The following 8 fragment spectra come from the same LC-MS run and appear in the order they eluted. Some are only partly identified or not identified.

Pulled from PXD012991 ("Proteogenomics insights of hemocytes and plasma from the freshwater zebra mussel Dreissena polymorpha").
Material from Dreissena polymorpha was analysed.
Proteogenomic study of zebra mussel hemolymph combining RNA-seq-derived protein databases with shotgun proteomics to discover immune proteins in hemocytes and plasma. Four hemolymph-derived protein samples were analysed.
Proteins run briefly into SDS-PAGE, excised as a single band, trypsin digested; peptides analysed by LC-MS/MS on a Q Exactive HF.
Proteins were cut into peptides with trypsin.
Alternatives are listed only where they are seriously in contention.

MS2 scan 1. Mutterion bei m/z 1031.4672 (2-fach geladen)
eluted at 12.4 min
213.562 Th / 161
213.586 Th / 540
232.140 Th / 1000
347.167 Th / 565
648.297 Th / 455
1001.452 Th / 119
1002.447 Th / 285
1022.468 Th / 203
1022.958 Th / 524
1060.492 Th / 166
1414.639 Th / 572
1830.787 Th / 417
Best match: VQHRGEESHPAADVSDDGR
Certainty: 60%
Neutral mass: 2060.920 Da
Labelled peaks: y(2) = 232.140; y(3) = 347.167; y(6) = 648.297; y(10) = 1002.447; p-H2O^2+ = 1022.468; p-NH3^2+ = 1022.958; b(9) = 1060.492; b(13) = 1414.639; b(17) = 1830.787

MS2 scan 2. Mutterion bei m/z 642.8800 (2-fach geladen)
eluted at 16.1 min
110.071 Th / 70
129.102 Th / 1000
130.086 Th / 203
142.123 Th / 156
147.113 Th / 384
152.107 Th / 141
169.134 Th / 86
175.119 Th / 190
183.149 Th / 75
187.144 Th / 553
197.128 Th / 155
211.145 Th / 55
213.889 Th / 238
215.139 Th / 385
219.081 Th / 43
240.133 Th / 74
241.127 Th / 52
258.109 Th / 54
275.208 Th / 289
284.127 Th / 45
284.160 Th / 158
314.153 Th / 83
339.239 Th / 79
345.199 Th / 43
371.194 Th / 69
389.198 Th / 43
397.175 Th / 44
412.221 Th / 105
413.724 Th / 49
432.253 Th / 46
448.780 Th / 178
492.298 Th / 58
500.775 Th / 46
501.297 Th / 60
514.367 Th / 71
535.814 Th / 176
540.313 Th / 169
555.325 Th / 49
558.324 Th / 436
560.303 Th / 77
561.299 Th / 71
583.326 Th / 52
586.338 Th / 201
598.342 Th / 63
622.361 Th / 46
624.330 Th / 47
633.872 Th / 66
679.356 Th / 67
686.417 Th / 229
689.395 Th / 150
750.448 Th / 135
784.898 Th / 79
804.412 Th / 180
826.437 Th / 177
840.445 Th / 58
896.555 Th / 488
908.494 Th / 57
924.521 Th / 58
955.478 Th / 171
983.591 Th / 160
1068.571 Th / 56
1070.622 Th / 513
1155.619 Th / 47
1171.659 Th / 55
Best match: LTSSPIKGPEKK
Certainty: 99%
Matched intensity: 67%; Backbone bonds with an ion: 8 of 11; Neutral mass: 1283.745 Da
Labelled peaks: y(1)-H2O = 129.102; y(1)-NH3 = 130.086; y(1) = 147.113; internal-PI-CO = 183.149; a(2) = 187.144; b(2)-H2O = 197.128; internal-PI = 211.145; b(2) = 215.139; y(2) = 275.208; b(3)-H2O = 284.160; internal-PIK = 339.239; b(4)-H2O = 371.194; b(4) = 389.198; internal-KGPE = 412.221; b(9)-H2O^2+ = 432.253; y(8)^2+ = 448.780; y(9)^2+ = 492.298; y(10)^2+ = 535.814; y(5)-H2O = 540.313; y(5) = 558.324; y(11)^2+ = 586.338; p-H2O^2+ = 633.872; y(6) = 686.417; y(8) = 896.555; y(9) = 983.591; y(10) = 1070.622; y(11) = 1171.659

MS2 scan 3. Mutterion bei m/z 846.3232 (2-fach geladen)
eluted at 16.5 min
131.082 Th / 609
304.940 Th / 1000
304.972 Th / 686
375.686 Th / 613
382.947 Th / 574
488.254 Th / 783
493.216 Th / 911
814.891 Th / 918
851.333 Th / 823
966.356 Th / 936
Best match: ADIEC[Carbamidomethyl]HDNEDGTC[Carbamidomethyl]R
Certainty: 60%
Neutral mass: 1690.632 Da
Labelled peaks: y(4) = 493.216; y(7) = 851.333; y(8) = 966.356

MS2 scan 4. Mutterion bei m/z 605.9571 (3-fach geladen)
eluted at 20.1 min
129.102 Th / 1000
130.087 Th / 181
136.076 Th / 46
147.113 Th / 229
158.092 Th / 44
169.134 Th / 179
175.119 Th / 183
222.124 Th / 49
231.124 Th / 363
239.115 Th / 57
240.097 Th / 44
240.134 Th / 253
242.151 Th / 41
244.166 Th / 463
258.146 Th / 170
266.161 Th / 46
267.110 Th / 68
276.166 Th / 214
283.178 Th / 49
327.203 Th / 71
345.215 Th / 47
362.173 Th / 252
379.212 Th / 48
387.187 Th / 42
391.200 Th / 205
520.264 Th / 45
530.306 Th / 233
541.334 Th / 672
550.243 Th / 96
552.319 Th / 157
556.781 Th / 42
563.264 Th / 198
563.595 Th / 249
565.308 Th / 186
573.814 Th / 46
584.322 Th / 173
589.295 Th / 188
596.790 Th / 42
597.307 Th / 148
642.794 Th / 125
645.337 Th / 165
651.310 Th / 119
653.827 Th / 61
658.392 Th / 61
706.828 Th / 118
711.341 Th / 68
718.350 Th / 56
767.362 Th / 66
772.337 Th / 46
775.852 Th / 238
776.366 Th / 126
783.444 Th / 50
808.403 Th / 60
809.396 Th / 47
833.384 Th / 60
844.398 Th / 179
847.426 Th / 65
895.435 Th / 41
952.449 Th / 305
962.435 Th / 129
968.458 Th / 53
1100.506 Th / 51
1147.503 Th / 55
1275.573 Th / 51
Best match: KHEDFDRAIDGQQEK
Certainty: 99%
Matched intensity: 35%; Backbone bonds with an ion: 10 of 14; Neutral mass: 1814.849 Da
Labelled peaks: y(1)-H2O = 129.102; y(1)-NH3 = 130.087; y(1) = 147.113; y(2)-H2O = 258.146; b(2) = 266.161; y(3)-NH3 = 387.187; b(9)^2+ = 556.781; y(14)^3+ = 563.264; y(14)^3+ isotope = 563.595; y(5) = 589.295; b(11)^2+ = 642.794; y(11)^2+ = 653.827; b(12)^2+ = 706.828; y(12)^2+ = 711.341; b(6) = 772.337; y(13)^2+ = 775.852; y(14)^2+ = 844.398

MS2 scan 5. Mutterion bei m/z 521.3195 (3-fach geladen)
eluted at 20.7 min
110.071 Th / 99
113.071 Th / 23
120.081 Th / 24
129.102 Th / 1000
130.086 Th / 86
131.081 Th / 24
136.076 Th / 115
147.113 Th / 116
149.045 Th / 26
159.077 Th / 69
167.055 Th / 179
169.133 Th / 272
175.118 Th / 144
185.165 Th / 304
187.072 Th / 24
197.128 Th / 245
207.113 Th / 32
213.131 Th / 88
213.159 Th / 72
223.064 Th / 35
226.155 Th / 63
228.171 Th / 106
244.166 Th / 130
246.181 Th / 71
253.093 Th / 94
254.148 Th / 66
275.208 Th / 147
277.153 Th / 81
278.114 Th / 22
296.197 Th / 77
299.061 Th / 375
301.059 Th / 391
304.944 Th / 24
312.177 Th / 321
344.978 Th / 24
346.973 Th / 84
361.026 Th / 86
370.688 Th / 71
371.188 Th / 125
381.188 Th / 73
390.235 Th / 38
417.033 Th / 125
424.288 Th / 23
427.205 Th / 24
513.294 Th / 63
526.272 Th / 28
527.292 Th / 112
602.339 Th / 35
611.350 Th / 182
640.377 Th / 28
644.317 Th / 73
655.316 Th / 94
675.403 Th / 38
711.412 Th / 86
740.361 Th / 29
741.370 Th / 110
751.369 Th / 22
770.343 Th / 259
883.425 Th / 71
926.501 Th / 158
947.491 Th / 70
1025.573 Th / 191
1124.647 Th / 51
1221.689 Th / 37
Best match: IVKPVVSQAIHDKK
Certainty: 99%
Matched intensity: 45%; Backbone bonds with an ion: 11 of 13; Neutral mass: 1560.937 Da
Labelled peaks: Imm-H = 110.071; y(1)-H2O = 129.102; y(1)-NH3 = 130.086; y(1) = 147.113; a(2) = 185.165; b(2) = 213.159; y(2) = 275.208; internal-PVV = 296.197; y(5)-NH3^2+ = 312.177; internal-HDK = 381.188; y(3) = 390.235; y(9)^2+ = 513.294; y(4) = 527.292; y(11)-H2O^2+ = 602.339; y(11)^2+ = 611.350; y(5) = 640.377; y(12)^2+ = 675.403; y(6) = 711.412; y(8) = 926.501; y(9) = 1025.573; y(10) = 1124.647; y(11) = 1221.689

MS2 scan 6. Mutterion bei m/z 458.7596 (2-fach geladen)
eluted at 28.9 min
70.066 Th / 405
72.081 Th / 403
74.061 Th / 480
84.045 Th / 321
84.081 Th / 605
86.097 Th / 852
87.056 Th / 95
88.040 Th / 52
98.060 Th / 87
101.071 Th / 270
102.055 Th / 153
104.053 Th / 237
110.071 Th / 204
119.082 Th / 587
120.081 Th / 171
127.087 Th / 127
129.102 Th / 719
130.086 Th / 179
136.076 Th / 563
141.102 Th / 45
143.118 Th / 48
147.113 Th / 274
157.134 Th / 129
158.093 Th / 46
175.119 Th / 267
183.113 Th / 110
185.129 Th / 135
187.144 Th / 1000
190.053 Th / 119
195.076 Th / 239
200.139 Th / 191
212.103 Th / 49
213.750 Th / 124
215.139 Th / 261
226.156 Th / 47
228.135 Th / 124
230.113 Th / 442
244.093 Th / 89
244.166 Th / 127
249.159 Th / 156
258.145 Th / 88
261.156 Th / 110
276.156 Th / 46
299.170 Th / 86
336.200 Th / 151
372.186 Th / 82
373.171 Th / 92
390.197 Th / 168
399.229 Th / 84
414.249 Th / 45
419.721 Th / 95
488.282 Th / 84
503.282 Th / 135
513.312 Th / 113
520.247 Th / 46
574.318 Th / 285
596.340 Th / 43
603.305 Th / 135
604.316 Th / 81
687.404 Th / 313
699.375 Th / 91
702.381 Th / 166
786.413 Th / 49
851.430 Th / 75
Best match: TQLALNEK
Certainty: 99%
Matched intensity: 44%; Backbone bonds with an ion: 6 of 7; Neutral mass: 915.505 Da
Labelled peaks: a(1) = 74.061; Imm-E-H2O = 84.045; Imm-K-NH3 = 84.081; Imm-L/I = 86.097; Imm-N = 87.056; Imm-Q = 101.071; Imm-E = 102.055; y(1)-H2O = 129.102; y(1)-NH3 = 130.086; y(1) = 147.113; b(2)-H2O = 212.103; b(2) = 230.113; y(2)-H2O = 258.145; y(2) = 276.156; internal-ALN = 299.170; y(3)-H2O = 372.186; y(3)-NH3 = 373.171; y(3) = 390.197; y(7)-H2O^2+ = 399.229; y(4) = 503.282; y(5) = 574.318; y(6) = 687.404

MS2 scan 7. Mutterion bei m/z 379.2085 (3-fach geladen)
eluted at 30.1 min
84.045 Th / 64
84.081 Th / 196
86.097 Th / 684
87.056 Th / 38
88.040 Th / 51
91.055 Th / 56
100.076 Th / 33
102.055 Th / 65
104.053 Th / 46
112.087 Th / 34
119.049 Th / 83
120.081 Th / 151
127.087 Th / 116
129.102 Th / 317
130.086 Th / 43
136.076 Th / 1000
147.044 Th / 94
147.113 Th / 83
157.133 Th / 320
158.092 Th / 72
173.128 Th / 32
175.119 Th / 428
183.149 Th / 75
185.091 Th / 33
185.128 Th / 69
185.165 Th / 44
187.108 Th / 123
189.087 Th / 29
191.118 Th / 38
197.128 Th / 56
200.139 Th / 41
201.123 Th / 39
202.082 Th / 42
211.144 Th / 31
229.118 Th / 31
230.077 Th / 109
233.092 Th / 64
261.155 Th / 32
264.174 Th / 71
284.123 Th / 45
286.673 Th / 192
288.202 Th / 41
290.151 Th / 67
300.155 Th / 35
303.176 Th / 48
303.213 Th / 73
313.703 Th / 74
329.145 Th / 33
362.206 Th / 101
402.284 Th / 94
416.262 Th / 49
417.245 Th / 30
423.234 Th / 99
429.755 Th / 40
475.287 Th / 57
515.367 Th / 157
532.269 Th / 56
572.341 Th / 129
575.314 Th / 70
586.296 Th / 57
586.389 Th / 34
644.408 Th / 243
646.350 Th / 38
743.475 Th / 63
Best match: YNDVELVKR
Certainty: 99%
Matched intensity: 53%; Backbone bonds with an ion: 7 of 8; Neutral mass: 1134.604 Da
Labelled peaks: Imm-E-H2O = 84.045; Imm-K-NH3 = 84.081; Imm-L/I = 86.097; Imm-N = 87.056; Imm-D = 88.040; Imm-E = 102.055; Imm-R-NH3 = 112.087; Imm-Y = 136.076; y(1)-NH3 = 158.092; y(1) = 175.119; internal-VE-CO = 201.123; internal-ND-CO = 202.082; internal-VE = 229.118; internal-ND = 230.077; y(2) = 303.213; y(5)-H2O^2+ = 313.703; internal-NDV = 329.145; y(3) = 402.284; y(7)^2+ = 429.755; y(4) = 515.367; y(5) = 644.408; y(6) = 743.475

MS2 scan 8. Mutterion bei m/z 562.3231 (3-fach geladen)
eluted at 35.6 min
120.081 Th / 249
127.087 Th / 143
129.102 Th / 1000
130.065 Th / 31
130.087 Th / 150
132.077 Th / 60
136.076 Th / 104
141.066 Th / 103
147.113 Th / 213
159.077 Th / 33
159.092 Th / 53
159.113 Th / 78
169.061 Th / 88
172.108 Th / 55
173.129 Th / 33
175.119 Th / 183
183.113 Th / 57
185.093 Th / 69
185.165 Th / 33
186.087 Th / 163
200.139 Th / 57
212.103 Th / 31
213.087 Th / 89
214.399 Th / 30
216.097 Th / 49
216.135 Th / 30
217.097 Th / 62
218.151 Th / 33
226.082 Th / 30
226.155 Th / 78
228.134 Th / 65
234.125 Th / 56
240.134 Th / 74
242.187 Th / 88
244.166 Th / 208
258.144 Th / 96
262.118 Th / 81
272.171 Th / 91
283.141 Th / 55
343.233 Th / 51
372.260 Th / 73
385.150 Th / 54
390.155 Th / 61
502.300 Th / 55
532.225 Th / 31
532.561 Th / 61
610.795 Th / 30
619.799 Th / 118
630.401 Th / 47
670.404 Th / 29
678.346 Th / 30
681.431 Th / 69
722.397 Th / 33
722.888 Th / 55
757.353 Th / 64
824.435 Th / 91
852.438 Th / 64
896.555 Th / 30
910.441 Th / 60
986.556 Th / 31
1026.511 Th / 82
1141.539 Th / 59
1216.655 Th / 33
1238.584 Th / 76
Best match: LKINTEENLKNLQK
Certainty: 90%
Matched intensity: 33%; Backbone bonds with an ion: 6 of 13; Neutral mass: 1683.947 Da
Labelled peaks: y(1)-H2O = 129.102; y(1)-NH3 = 130.087; y(1) = 147.113; b(4)-H2O^2+ = 226.155; b(2) = 242.187; y(2)-NH3 = 258.144; y(4) = 502.300; y(5) = 630.401; y(12)^2+ = 722.397; y(8) = 986.556; y(10) = 1216.655